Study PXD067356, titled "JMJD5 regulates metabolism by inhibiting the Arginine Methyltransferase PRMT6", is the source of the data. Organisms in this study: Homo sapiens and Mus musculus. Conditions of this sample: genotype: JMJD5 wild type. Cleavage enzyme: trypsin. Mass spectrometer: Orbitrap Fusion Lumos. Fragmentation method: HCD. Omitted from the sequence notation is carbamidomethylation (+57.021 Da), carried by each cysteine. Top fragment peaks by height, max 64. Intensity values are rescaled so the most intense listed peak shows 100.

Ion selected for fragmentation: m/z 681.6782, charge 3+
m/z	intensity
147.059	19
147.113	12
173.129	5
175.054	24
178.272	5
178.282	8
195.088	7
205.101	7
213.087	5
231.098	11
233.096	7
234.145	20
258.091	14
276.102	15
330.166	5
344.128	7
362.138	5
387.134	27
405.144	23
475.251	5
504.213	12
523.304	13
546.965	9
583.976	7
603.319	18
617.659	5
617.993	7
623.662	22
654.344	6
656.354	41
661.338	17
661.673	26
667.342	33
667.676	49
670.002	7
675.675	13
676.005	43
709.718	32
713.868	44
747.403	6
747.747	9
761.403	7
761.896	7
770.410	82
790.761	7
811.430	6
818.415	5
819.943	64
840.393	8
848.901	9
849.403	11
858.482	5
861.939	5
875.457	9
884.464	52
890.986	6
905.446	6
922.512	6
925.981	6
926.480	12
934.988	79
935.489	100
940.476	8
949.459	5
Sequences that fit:
1. (carb)-MTEVLDHEERVISNLSK 85%
PTMs: carbamylation on the N-terminus
Taxon: Homo sapiens
Order taken from the database: H7-E8, E9-N14
Assigned peaks:
| m/z | ion |
|---|---|
| 147.113 | y(1) |
| 234.145 | y(2) |
| 523.304 | y(9) 2+ |
| 656.354 | y(11) 2+ |
| 713.868 | y(12) 2+ |
| 770.410 | y(13) 2+ |
| 819.943 | y(14) 2+ |
| 546.965 | y(14) 3+ |
| 884.464 | y(15) 2+ |
| 934.988 | y(16) 2+ |
| 623.662 | y(16) 3+ |
| 175.054 | b(1) |
| 276.102 | b(2) |
| 405.144 | b(3) |
| 504.213 | b(4) |
| 848.901 | b(14) 2+ |
| 905.446 | b(15) 2+ |
| 761.403 | y(13)-H2O 2+ |
| 761.896 | y(13)-NH3 2+ |
| 811.430 | y(14)-NH3 2+ |
| 875.457 | y(15)-H2O 2+ |
| 925.981 | y(16)-H2O 2+ |
| 926.480 | y(16)-NH3 2+ |
| 258.091 | b(2)-H2O |
| 387.134 | b(3)-H2O |
| 840.393 | b(14)-NH3 2+ |
| 147.059 | a(1) |
| 675.675 | precursor-H2O 3+ |
| 676.005 | precursor-NH3 3+ |
| 213.087 | internal TE-H2O |
| 231.098 | internal TE |
| 330.166 | internal TEV |
| 849.403 | b(14) 2+ isotope |
| 935.489 | y(16) 2+ isotope |